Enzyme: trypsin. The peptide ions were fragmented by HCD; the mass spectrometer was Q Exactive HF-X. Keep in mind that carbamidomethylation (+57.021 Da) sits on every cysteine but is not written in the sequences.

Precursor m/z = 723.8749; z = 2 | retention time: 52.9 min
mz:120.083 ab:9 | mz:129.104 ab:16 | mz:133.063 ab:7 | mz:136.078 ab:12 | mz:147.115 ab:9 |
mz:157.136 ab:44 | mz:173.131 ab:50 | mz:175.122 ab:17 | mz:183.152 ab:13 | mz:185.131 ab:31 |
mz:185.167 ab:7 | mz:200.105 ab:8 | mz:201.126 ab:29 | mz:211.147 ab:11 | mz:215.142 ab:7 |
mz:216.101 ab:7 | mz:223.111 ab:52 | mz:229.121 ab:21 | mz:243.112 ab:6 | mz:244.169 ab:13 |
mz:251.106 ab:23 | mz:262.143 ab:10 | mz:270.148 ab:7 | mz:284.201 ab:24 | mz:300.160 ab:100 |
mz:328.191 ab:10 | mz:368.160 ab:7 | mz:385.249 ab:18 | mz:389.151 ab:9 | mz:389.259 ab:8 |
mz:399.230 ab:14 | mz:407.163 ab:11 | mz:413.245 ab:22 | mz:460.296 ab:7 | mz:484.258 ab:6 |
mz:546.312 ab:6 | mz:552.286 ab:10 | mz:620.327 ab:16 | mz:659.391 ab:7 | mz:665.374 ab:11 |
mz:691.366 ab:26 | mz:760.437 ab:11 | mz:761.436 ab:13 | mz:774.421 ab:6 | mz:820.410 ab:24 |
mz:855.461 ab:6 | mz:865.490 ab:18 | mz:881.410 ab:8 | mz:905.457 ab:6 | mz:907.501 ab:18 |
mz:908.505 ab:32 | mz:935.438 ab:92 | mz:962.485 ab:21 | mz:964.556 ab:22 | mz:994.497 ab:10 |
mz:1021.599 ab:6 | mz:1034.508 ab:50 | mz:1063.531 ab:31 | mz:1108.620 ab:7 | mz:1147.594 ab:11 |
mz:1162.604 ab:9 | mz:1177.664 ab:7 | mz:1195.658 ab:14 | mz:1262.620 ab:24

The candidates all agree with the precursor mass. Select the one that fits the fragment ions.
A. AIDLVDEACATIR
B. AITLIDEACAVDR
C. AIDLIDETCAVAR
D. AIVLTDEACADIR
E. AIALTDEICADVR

Answer A: AIDLVDEACATIR.

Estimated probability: 99%
What each peak is: 175.122 -> y1; 389.259 -> y3; 460.296 -> y4; 620.327 -> y5; 691.366 -> y6; 820.410 -> y7; 935.438 -> y8; 1034.508 -> y9; 1147.594 -> y10; 1262.620 -> y11; 185.131 -> b2; 300.160 -> b3; 413.245 -> b4; 157.136 -> a2; 385.249 -> a4; 328.191 -> DLV internal
Further peaks fit a co-eluting peptide: LGIVTGMDLAQATR [z=2] - 284.201 -> b3; 659.391 -> y6; 774.421 -> y7; 905.457 -> y8; 962.485 -> y9; 1063.531 -> y10; 1162.604 -> y11